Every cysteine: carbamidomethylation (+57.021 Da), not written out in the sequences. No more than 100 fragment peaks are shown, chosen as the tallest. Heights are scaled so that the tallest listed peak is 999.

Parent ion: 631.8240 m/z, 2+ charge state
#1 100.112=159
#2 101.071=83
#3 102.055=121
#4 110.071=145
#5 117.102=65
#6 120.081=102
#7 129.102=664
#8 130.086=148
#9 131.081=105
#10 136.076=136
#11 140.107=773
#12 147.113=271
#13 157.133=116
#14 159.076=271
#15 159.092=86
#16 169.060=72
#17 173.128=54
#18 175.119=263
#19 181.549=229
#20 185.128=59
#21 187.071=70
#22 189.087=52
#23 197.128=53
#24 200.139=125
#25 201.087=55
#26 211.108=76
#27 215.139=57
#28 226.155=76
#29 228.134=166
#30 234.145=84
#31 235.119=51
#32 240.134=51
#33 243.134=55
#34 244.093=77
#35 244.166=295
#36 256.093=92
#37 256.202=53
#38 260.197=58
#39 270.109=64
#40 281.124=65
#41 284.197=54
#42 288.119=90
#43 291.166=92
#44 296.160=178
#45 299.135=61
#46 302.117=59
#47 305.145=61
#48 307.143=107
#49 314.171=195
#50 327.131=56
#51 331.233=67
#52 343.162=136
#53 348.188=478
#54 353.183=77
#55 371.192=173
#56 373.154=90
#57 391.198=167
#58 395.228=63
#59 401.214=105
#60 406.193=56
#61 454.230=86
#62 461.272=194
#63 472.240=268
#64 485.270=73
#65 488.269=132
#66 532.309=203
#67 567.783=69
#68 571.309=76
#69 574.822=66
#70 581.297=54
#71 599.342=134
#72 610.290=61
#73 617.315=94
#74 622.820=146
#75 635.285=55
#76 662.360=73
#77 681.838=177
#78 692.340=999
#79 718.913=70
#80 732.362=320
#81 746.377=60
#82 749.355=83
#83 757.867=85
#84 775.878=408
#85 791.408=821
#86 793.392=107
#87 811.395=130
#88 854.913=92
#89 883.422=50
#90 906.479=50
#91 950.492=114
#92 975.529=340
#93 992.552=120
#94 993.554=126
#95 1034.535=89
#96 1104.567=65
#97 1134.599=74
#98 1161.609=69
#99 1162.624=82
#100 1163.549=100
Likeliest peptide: TGEK(prop)VCALGGSK - highly likely
PTMs: propionylation on K4
Chemical formula: C52H91N15O19S
Explained intensity: 43%
Bond coverage: 11 of 11
Protein match: WD repeat-containing protein 1 (WDR1, O75083)
Protein's organism: Homo sapiens
Observed mass: 1261.633 Da
Fragment matches: imm E 102.055; y1-H2O 129.102; y1-NH3 130.086; a2 131.081; y1 147.113; b2 159.076; internal LGG 228.134; y2 234.145; b3-H2O 270.109; b3 288.119; y3 291.166; y4 348.188; internal GEK(prop)-H2O 353.183; internal GEK(prop) 371.192; b4-H2O 454.230; y5 461.272; b4 472.240; y9 2+ 488.269; y6 532.309; b5 571.309; y11 2+ 581.297; parent-H2O 2+ 622.820; y7 692.340; y8 791.408; y9 975.529; y10 1104.567

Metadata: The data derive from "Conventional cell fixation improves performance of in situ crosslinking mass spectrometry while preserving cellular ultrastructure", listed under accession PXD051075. Organisms in this study: Escherichia coli and Homo sapiens. Conditions of this sample: strain: A549; material: cells; treatment: no fixation; dose: 1 mM labeling reagent; time: 30 min labeling; medium: Ham's F-12K with 10% FBS. The digest was prepared with trypsin. Measured on Orbitrap Eclipse (HCD).